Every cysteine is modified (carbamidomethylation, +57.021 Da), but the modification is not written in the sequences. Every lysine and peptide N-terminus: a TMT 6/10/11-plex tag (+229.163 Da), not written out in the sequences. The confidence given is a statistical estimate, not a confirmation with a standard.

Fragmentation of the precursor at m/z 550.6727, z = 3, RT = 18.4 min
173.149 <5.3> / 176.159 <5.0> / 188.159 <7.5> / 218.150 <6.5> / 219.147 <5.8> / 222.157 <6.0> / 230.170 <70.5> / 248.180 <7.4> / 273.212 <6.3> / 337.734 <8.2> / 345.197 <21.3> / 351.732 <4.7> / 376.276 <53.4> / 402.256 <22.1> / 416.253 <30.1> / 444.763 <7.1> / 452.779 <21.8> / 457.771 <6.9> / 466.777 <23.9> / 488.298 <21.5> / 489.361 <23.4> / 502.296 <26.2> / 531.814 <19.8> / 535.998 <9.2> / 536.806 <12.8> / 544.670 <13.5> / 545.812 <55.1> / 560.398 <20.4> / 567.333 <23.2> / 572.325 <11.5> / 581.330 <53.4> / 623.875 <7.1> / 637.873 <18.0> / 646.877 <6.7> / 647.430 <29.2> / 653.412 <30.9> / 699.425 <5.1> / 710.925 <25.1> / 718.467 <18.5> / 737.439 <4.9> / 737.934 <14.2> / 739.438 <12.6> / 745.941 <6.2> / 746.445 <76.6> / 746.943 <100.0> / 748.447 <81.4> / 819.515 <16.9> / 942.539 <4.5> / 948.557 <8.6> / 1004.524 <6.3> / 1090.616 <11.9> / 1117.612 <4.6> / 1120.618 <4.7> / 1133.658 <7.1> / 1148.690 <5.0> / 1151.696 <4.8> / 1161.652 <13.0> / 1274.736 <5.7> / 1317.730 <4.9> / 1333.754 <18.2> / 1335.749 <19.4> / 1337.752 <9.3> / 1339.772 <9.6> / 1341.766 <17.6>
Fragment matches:
376.276  y1 +K
489.361  y2 +I
560.398  y3 +A
647.430  y4 +S
718.467  y5 +A
819.515  y6 +T
948.557  y7 +E
653.412  y8^2+ +K
345.197  b1 +D
351.732  b2^2+ +K
416.253  b3^2+ +E
466.777  b4^2+ +T
502.296  b5^2+ +A
1090.616  b6 +S
545.812  b6^2+
1161.652  b7 +A
581.330  b7^2+
1274.736  b8 +I
637.873  b8^2+
457.771  b4-H2O^2+
536.806  b6-H2O^2+
572.325  b7-H2O^2+
1133.658  a7
544.670  precursor-H2O^3+
230.170  intact tag
Call: DKETASAIK
Confidence: 0.99
Formula: C64[13C]12H131N14[15N]3O22
Share of listed intensity explained: 48%
Bonds covered: 8 of 8
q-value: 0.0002
Protein: Hyccin PI4KA lipid kinase complex subunit 2 (Hycc2, A0ABK0LQQ4)
Protein positions: 473-481
Order not shown by the fragments: none

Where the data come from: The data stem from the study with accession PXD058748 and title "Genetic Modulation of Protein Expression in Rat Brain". The sample was taken from Rattus norvegicus. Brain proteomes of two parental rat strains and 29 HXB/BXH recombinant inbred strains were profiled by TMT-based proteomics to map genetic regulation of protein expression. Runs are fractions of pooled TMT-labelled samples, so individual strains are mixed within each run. Experimental condition: material: whole brain. The digest was prepared with trypsin. The peptide ions were fragmented by HCD; the mass spectrometer was Orbitrap Fusion.